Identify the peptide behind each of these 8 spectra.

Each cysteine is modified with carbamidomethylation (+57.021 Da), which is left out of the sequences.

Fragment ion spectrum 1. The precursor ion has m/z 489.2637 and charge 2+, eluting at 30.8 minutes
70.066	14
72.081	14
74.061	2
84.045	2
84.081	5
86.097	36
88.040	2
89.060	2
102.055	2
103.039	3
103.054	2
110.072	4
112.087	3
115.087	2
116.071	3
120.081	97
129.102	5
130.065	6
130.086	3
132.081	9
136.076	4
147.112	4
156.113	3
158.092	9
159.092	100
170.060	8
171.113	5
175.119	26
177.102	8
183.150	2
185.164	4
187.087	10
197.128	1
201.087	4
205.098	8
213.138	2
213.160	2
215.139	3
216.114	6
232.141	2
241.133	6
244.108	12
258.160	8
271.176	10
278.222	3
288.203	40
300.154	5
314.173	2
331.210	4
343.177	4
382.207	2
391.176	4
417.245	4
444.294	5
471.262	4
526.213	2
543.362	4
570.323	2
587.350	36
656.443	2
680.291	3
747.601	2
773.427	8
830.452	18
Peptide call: FGWVAEIR
Certainty: 99%
Next best: none
Precursor error: -0.2 ppm | Intensity explained: 77% | Protein match: DNA-directed RNA polymerase subunit beta (PF3D7_0215700, O96236) | Taxon: Plasmodium falciparum
Ion assignments:
70.066	14	unassigned
72.081	14	imm V
74.061	2	unassigned
84.045	2	imm E-H2O
84.081	5	unassigned
86.097	36	imm L/I
88.040	2	unassigned
89.060	2	unassigned
102.055	2	imm E
103.039	3	unassigned
103.054	2	unassigned
110.072	4	unassigned
112.087	3	imm R-NH3
115.087	2	unassigned
116.071	3	unassigned
120.081	97	imm F
129.102	5	unassigned
130.065	6	unassigned
130.086	3	unassigned
132.081	9	unassigned
136.076	4	unassigned
147.112	4	unassigned
156.113	3	unassigned
158.092	9	y_1-NH3
159.092	100	imm W
170.060	8	unassigned
171.113	5	VA internal
175.119	26	y_1
177.102	8	a_2
183.150	2	unassigned
185.164	4	unassigned
187.087	10	b_2-H2O
197.128	1	unassigned
201.087	4	AE internal
205.098	8	b_2
213.138	2	unassigned
213.160	2	unassigned
215.139	3	unassigned
216.114	6	GW-CO internal
232.141	2	unassigned
241.133	6	unassigned
244.108	12	GW internal
258.160	8	unassigned
271.176	10	y_2-NH3
278.222	3	unassigned
288.203	40	y_2
300.154	5	VAE internal
314.173	2	AEI internal
331.210	4	unassigned
343.177	4	GWV internal
382.207	2	unassigned
391.176	4	b_3
417.245	4	y_3
444.294	5	unassigned
471.262	4	unassigned
526.213	2	unassigned
543.362	4	unassigned
570.323	2	y_5-NH3
587.350	36	y_5
656.443	2	unassigned
680.291	3	unassigned
747.601	2	unassigned
773.427	8	y_6
830.452	18	y_7

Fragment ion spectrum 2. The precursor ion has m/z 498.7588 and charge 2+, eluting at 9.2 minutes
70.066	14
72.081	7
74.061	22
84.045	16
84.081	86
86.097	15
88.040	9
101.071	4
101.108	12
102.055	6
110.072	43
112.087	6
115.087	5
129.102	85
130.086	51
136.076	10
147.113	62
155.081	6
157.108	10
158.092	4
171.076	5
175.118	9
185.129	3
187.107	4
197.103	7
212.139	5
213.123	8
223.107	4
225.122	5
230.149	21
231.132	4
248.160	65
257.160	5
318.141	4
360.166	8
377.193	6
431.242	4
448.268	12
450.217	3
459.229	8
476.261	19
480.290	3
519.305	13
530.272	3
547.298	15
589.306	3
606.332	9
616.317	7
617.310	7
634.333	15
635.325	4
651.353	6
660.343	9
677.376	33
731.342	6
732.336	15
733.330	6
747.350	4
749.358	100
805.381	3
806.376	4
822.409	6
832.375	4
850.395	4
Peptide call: RGYVASDTK
Certainty: 99%
Next best: none
Precursor error: -0.6 ppm | Intensity explained: 71% | Protein match: Elongation factor 1-alpha (PF3D7_1357000, Q8I0P6) | Taxon: Plasmodium falciparum
Ion assignments:
70.066	14	unassigned
72.081	7	imm V
74.061	22	imm T
84.045	16	unassigned
84.081	86	imm K-NH3
86.097	15	unassigned
88.040	9	imm D
101.071	4	unassigned
101.108	12	imm K
102.055	6	unassigned
110.072	43	unassigned
112.087	6	imm R-NH3
115.087	5	unassigned
129.102	85	y_1-H2O
130.086	51	y_1-NH3
136.076	10	imm Y
147.113	62	y_1
155.081	6	unassigned
157.108	10	unassigned
158.092	4	unassigned
171.076	5	unassigned
175.118	9	unassigned
185.129	3	unassigned
187.107	4	unassigned
197.103	7	b_2-NH3
212.139	5	unassigned
213.123	8	unassigned
223.107	4	unassigned
225.122	5	unassigned
230.149	21	y_2-H2O
231.132	4	y_2-NH3
248.160	65	y_2
257.160	5	unassigned
318.141	4	unassigned
360.166	8	b_3-NH3
377.193	6	b_3
431.242	4	unassigned
448.268	12	a_4
450.217	3	y_4
459.229	8	unassigned
476.261	19	b_4
480.290	3	unassigned
519.305	13	a_5
530.272	3	b_5-NH3
547.298	15	b_5
589.306	3	unassigned
606.332	9	a_6
616.317	7	b_6-H2O
617.310	7	b_6-NH3
634.333	15	b_6
635.325	4	unassigned
651.353	6	unassigned
660.343	9	unassigned
677.376	33	unassigned
731.342	6	b_7-H2O
732.336	15	b_7-NH3
733.330	6	unassigned
747.350	4	unassigned
749.358	100	b_7
805.381	3	unassigned
806.376	4	unassigned
822.409	6	unassigned
832.375	4	unassigned
850.395	4	unassigned

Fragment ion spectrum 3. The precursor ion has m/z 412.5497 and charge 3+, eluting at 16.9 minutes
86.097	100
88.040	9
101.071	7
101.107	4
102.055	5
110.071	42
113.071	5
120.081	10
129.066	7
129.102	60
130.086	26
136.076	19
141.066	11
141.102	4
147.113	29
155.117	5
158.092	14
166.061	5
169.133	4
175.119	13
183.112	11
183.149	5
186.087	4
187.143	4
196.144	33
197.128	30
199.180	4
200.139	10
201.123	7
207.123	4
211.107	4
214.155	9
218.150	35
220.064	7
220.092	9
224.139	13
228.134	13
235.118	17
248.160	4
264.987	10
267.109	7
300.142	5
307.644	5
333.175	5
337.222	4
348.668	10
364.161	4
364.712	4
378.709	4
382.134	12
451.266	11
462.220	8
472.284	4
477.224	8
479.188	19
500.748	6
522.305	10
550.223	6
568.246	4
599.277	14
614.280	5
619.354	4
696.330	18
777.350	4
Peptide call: QLLNAPHEDAK
Certainty: 99%
Next best: none
Precursor error: -2.7 ppm | Intensity explained: 70% | Protein match: Protein transport protein SEC23 (pfsec23, Q8IB60) | Taxon: Plasmodium falciparum
Ion assignments:
86.097	100	imm L/I
88.040	9	imm D
101.071	7	a_1
101.107	4	imm K
102.055	5	imm E
110.071	42	imm H
113.071	5	unassigned
120.081	10	unassigned
129.066	7	unassigned
129.102	60	y_1-H2O
130.086	26	y_1-NH3
136.076	19	unassigned
141.066	11	unassigned
141.102	4	unassigned
147.113	29	y_1
155.117	5	unassigned
158.092	14	NA-CO internal
166.061	5	unassigned
169.133	4	unassigned
175.119	13	unassigned
183.112	11	unassigned
183.149	5	unassigned
186.087	4	NA internal
187.143	4	unassigned
196.144	33	unassigned
197.128	30	unassigned
199.180	4	unassigned
200.139	10	y_2-H2O
201.123	7	y_2-NH3
207.123	4	PH-CO internal
211.107	4	unassigned
214.155	9	a_2
218.150	35	y_2
220.064	7	unassigned
220.092	9	unassigned
224.139	13	b_2-H2O
228.134	13	LN internal
235.118	17	PH internal
248.160	4	unassigned
264.987	10	unassigned
267.109	7	HE internal
300.142	5	y_5++
307.644	5	unassigned
333.175	5	y_3
337.222	4	b_3-H2O
348.668	10	y_6++
364.161	4	PHE internal
364.712	4	unassigned
378.709	4	b_7-H2O++
382.134	12	HED internal
451.266	11	b_4-H2O
462.220	8	y_4
472.284	4	unassigned
477.224	8	unassigned
479.188	19	PHED internal
500.748	6	b_9-H2O++
522.305	10	b_5-H2O
550.223	6	PHEDA internal
568.246	4	unassigned
599.277	14	y_5
614.280	5	unassigned
619.354	4	b_6-H2O
696.330	18	y_6
777.350	4	unassigned

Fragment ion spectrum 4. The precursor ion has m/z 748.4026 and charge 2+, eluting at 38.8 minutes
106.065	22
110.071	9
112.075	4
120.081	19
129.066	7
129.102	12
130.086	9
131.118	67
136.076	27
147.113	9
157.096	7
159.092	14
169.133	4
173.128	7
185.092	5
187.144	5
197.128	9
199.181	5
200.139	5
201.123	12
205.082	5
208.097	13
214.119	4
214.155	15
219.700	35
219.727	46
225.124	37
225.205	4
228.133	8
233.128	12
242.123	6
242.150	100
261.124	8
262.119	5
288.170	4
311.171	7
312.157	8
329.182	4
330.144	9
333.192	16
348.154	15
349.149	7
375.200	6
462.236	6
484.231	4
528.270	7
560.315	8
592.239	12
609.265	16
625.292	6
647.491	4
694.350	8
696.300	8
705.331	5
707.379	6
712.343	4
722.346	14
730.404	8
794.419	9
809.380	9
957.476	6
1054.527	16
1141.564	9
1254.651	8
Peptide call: LQISPYSFNIWK
Certainty: 99%
Next best: none
Precursor error: +2.4 ppm | Intensity explained: 50% | Protein match: CTP synthase (PF3D7_1410200, Q8ILZ3) | Taxon: Plasmodium falciparum
Ion assignments:
106.065	22	unassigned
110.071	9	unassigned
112.075	4	unassigned
120.081	19	imm F
129.066	7	unassigned
129.102	12	y_1-H2O
130.086	9	y_1-NH3
131.118	67	unassigned
136.076	27	imm Y
147.113	9	y_1
157.096	7	unassigned
159.092	14	imm W
169.133	4	unassigned
173.128	7	unassigned
185.092	5	unassigned
187.144	5	unassigned
197.128	9	unassigned
199.181	5	unassigned
200.139	5	unassigned
201.123	12	unassigned
205.082	5	unassigned
208.097	13	unassigned
214.119	4	unassigned
214.155	15	a_2
219.700	35	unassigned
219.727	46	unassigned
225.124	37	b_2-NH3
225.205	4	unassigned
228.133	8	unassigned
233.128	12	unassigned
242.123	6	unassigned
242.150	100	b_2
261.124	8	unassigned
262.119	5	unassigned
288.170	4	unassigned
311.171	7	QIS-H2O internal
312.157	8	unassigned
329.182	4	QIS internal
330.144	9	SPY-H2O internal
333.192	16	y_2
348.154	15	SPY internal
349.149	7	SFN internal
375.200	6	FNI internal
462.236	6	SFNI internal
484.231	4	unassigned
528.270	7	unassigned
560.315	8	y_4
592.239	12	unassigned
609.265	16	PYSFN internal
625.292	6	unassigned
647.491	4	unassigned
694.350	8	unassigned
696.300	8	unassigned
705.331	5	unassigned
707.379	6	y_5
712.343	4	unassigned
722.346	14	PYSFNI internal
730.404	8	unassigned
794.419	9	y_6
809.380	9	unassigned
957.476	6	y_7
1054.527	16	y_8
1141.564	9	y_9
1254.651	8	y_10

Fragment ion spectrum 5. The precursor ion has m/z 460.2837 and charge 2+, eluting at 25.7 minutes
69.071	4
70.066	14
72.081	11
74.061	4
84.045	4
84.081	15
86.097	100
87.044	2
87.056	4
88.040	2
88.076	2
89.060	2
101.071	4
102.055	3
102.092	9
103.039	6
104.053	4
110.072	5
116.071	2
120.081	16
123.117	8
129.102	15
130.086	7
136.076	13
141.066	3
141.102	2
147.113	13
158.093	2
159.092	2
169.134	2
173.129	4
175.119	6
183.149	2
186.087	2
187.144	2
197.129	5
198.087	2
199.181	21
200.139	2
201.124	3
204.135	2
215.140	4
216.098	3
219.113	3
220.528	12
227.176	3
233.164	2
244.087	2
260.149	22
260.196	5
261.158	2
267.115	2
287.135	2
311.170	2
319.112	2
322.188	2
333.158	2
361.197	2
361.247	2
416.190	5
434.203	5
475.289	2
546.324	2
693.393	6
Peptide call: IIFANTIK
Certainty: 99%
Next best: none
Precursor error: -1.1 ppm | Intensity explained: 59% | Protein match: S-adenosylmethionine decarboxylase/ornithine decarboxylase (PF3D7_1033100, Q8IJ77) | Taxon: Plasmodium falciparum
Ion assignments:
69.071	4	unassigned
70.066	14	unassigned
72.081	11	unassigned
74.061	4	imm T
84.045	4	unassigned
84.081	15	imm K-NH3
86.097	100	imm L/I
87.044	2	unassigned
87.056	4	imm N
88.040	2	unassigned
88.076	2	unassigned
89.060	2	unassigned
101.071	4	unassigned
102.055	3	unassigned
102.092	9	unassigned
103.039	6	unassigned
104.053	4	unassigned
110.072	5	unassigned
116.071	2	unassigned
120.081	16	imm F
123.117	8	unassigned
129.102	15	y_1-H2O
130.086	7	y_1-NH3
136.076	13	unassigned
141.066	3	unassigned
141.102	2	unassigned
147.113	13	y_1
158.093	2	AN-CO internal
159.092	2	unassigned
169.134	2	unassigned
173.129	4	unassigned
175.119	6	unassigned
183.149	2	unassigned
186.087	2	AN internal
187.144	2	TI-CO internal
197.129	5	TI-H2O internal
198.087	2	NT-H2O internal
199.181	21	a_2
200.139	2	unassigned
201.124	3	unassigned
204.135	2	unassigned
215.140	4	TI internal
216.098	3	NT internal
219.113	3	FA internal
220.528	12	unassigned
227.176	3	b_2
233.164	2	IF-CO internal
244.087	2	unassigned
260.149	22	unassigned
260.196	5	y_2
261.158	2	IF internal
267.115	2	unassigned
287.135	2	ANT internal
311.170	2	unassigned
319.112	2	unassigned
322.188	2	unassigned
333.158	2	FAN internal
361.197	2	unassigned
361.247	2	y_3
416.190	5	unassigned
434.203	5	FANT internal
475.289	2	y_4
546.324	2	y_5
693.393	6	y_6

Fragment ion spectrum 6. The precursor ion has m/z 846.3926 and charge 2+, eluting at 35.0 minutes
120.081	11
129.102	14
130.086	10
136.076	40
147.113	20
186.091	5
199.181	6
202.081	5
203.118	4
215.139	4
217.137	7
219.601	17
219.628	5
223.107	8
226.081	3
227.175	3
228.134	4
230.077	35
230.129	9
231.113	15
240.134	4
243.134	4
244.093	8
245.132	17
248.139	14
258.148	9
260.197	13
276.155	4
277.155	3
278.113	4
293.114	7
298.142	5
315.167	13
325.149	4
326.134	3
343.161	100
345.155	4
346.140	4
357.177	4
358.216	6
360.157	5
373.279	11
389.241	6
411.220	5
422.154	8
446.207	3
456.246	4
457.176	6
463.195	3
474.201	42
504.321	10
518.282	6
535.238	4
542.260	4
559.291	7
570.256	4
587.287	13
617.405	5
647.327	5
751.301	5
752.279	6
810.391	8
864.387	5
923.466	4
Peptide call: QFSYNELYEEIEK
Certainty: 99%
Next best: none
Precursor error: -1.2 ppm | Intensity explained: 30% | Protein match: Acyl-CoA synthetase (PF3D7_0619500, C6KT35) | Taxon: Plasmodium falciparum
Ion assignments:
120.081	11	imm F
129.102	14	y_1-H2O
130.086	10	y_1-NH3
136.076	40	imm Y
147.113	20	y_1
186.091	5	unassigned
199.181	6	unassigned
202.081	5	unassigned
203.118	4	unassigned
215.139	4	unassigned
217.137	7	unassigned
219.601	17	unassigned
219.628	5	unassigned
223.107	8	unassigned
226.081	3	unassigned
227.175	3	unassigned
228.134	4	unassigned
230.077	35	unassigned
230.129	9	unassigned
231.113	15	unassigned
240.134	4	unassigned
243.134	4	unassigned
244.093	8	unassigned
245.132	17	unassigned
248.139	14	a_2
258.148	9	y_2-H2O
260.197	13	unassigned
276.155	4	y_2
277.155	3	unassigned
278.113	4	unassigned
293.114	7	unassigned
298.142	5	unassigned
315.167	13	unassigned
325.149	4	unassigned
326.134	3	unassigned
343.161	100	unassigned
345.155	4	b_3-H2O
346.140	4	b_3-NH3
357.177	4	NEL internal
358.216	6	unassigned
360.157	5	unassigned
373.279	11	unassigned
389.241	6	y_3
411.220	5	unassigned
422.154	8	YEE internal
446.207	3	unassigned
456.246	4	unassigned
457.176	6	unassigned
463.195	3	unassigned
474.201	42	unassigned
504.321	10	unassigned
518.282	6	y_4
535.238	4	ELYE internal
542.260	4	unassigned
559.291	7	unassigned
570.256	4	unassigned
587.287	13	unassigned
617.405	5	unassigned
647.327	5	y_5
751.301	5	b_6-H2O
752.279	6	b_6-NH3
810.391	8	y_6
864.387	5	b_7-H2O
923.466	4	y_7

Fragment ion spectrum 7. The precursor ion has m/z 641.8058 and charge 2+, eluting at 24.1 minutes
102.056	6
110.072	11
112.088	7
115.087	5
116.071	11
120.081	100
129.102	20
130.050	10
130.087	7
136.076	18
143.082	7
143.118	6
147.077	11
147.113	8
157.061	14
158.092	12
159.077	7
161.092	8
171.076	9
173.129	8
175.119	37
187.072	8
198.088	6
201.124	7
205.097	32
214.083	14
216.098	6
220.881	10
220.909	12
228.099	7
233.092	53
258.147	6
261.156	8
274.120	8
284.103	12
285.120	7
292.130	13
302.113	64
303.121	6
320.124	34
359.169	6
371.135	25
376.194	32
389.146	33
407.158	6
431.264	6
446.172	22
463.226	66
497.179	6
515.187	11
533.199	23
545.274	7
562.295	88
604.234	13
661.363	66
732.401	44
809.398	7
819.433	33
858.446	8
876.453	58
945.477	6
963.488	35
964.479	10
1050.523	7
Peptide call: STGEVACFGLNK
Certainty: 90%
Next best: none
Precursor error: -4.1 ppm | Intensity explained: 15% | Protein match: carbamoyl-phosphate synthase (ammonia) (PF3D7_1308200, Q8IEN3) | Taxon: Plasmodium falciparum
Ion assignments:
102.056	6	imm E
110.072	11	unassigned
112.088	7	unassigned
115.087	5	unassigned
116.071	11	unassigned
120.081	100	imm F
129.102	20	y_1-H2O
130.050	10	unassigned
130.087	7	y_1-NH3
136.076	18	unassigned
143.082	7	unassigned
143.118	6	unassigned
147.077	11	unassigned
147.113	8	y_1
157.061	14	unassigned
158.092	12	unassigned
159.077	7	unassigned
161.092	8	a_2
171.076	9	b_2-H2O
173.129	8	unassigned
175.119	37	unassigned
187.072	8	unassigned
198.088	6	unassigned
201.124	7	unassigned
205.097	32	unassigned
214.083	14	unassigned
216.098	6	unassigned
220.881	10	unassigned
220.909	12	unassigned
228.099	7	b_3-H2O
233.092	53	unassigned
258.147	6	unassigned
261.156	8	y_2
274.120	8	unassigned
284.103	12	unassigned
285.120	7	unassigned
292.130	13	unassigned
302.113	64	unassigned
303.121	6	unassigned
320.124	34	unassigned
359.169	6	unassigned
371.135	25	unassigned
376.194	32	unassigned
389.146	33	unassigned
407.158	6	unassigned
431.264	6	y_4
446.172	22	unassigned
463.226	66	unassigned
497.179	6	unassigned
515.187	11	unassigned
533.199	23	unassigned
545.274	7	unassigned
562.295	88	unassigned
604.234	13	unassigned
661.363	66	unassigned
732.401	44	unassigned
809.398	7	y_7
819.433	33	unassigned
858.446	8	unassigned
876.453	58	unassigned
945.477	6	unassigned
963.488	35	unassigned
964.479	10	unassigned
1050.523	7	unassigned

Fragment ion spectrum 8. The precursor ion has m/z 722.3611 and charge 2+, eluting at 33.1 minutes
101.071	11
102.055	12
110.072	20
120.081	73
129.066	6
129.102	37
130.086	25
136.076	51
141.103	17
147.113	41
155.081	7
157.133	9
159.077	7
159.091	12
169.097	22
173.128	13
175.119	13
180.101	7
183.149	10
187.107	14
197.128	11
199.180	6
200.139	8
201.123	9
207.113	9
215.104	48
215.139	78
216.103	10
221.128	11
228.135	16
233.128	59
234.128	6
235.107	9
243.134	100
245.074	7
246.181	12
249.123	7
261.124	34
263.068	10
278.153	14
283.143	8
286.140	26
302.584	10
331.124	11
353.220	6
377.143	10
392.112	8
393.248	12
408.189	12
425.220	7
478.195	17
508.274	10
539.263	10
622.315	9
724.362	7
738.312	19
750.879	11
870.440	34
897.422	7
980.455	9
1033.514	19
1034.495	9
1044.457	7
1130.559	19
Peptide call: IEAPYFTNDFVK
Certainty: 99%
Next best: none
Precursor error: -0.4 ppm | Intensity explained: 64% | Protein match: DNA-directed RNA polymerase subunit beta (PF3D7_0215700, O96236) | Taxon: Plasmodium falciparum
Ion assignments:
101.071	11	unassigned
102.055	12	imm E
110.072	20	unassigned
120.081	73	imm F
129.066	6	unassigned
129.102	37	y_1-H2O
130.086	25	y_1-NH3
136.076	51	imm Y
141.103	17	AP-CO internal
147.113	41	y_1
155.081	7	unassigned
157.133	9	unassigned
159.077	7	unassigned
159.091	12	unassigned
169.097	22	AP internal
173.128	13	unassigned
175.119	13	unassigned
180.101	7	unassigned
183.149	10	unassigned
187.107	14	unassigned
197.128	11	unassigned
199.180	6	unassigned
200.139	8	unassigned
201.123	9	unassigned
207.113	9	unassigned
215.104	48	unassigned
215.139	78	a_2
216.103	10	unassigned
221.128	11	FT-CO internal
228.135	16	unassigned
233.128	59	PY-CO internal
234.128	6	unassigned
235.107	9	unassigned
243.134	100	b_2
245.074	7	unassigned
246.181	12	y_2
249.123	7	FT internal
261.124	34	PY internal
263.068	10	unassigned
278.153	14	unassigned
283.143	8	unassigned
286.140	26	unassigned
302.584	10	unassigned
331.124	11	TND internal
353.220	6	unassigned
377.143	10	NDF internal
392.112	8	unassigned
393.248	12	y_3
408.189	12	PYF internal
425.220	7	unassigned
478.195	17	FTND internal
508.274	10	y_4
539.263	10	unassigned
622.315	9	y_5
724.362	7	unassigned
738.312	19	PYFTND internal
750.879	11	unassigned
870.440	34	y_7
897.422	7	unassigned
980.455	9	unassigned
1033.514	19	y_8
1034.495	9	unassigned
1044.457	7	unassigned
1130.559	19	y_9

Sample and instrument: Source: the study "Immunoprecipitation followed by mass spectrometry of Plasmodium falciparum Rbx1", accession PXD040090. Sample origin: Plasmodium falciparum 3D7. Interaction partners of the Plasmodium falciparum RING-box protein Rbx1 were identified by Myc-Trap immunoprecipitation from parasites episomally expressing myc-tagged PfRbx1. Wild type D10 parasites processed the same way served as the control, with three experiments each. Sample conditions: genotype: episomal PfRbx1-myc expression; treatment: Myc-Trap immunoprecipitation; extract: anti-Myc immunoprecipitate eluate. Peptides were generated by digestion with trypsin. Recorded with HCD fragmentation (instrument: Q Exactive HF).